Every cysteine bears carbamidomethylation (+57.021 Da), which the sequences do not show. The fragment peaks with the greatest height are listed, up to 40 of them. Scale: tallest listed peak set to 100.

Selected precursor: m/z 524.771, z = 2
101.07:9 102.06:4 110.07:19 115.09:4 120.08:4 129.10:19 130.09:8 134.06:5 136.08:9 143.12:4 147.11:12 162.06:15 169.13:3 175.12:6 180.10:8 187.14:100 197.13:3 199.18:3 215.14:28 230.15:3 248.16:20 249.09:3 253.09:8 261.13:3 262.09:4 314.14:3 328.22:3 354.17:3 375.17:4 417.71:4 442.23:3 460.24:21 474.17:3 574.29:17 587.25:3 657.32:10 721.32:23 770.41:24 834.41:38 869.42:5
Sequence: TLLM(ox)NPDTK
Reliability: firm
Molecular formula: C44H77N11O16S
Monoisotopic mass: 1047.5270 Da
Share of listed intensity explained: 75%
Bond coverage: 6 of 8
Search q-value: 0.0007
Organism: Mus musculus
Termini: one end was not made by the enzyme
Annotation: [(129.10, "y_1-H2O"), (130.09, "y_1-NH3"), (147.11, "y_1"), (187.14, "a_2"), (197.13, "b_2-H2O"), (215.14, "b_2"), (230.15, "y_2-H2O"), (248.16, "y_2"), (261.13, "int LM(ox)"), (262.09, "int M(ox)N"), (314.14, "int PDT"), (328.22, "b_3"), (375.17, "int LM(ox)N"), (417.71, "y_7++"), (442.23, "y_4-H2O"), (460.24, "y_4"), (474.17, "int M(ox)NPD"), (574.29, "y_5"), (657.32, "y_6-CH4SO"), (721.32, "y_6"), (770.41, "y_7-CH4SO"), (834.41, "y_7")]

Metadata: The sample was prepared from Mus musculus. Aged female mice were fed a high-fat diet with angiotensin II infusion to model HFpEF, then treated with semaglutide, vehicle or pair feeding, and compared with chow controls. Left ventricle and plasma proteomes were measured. Proteins were subjected to digestion with trypsin. Tandem mass spectra were obtained by HCD.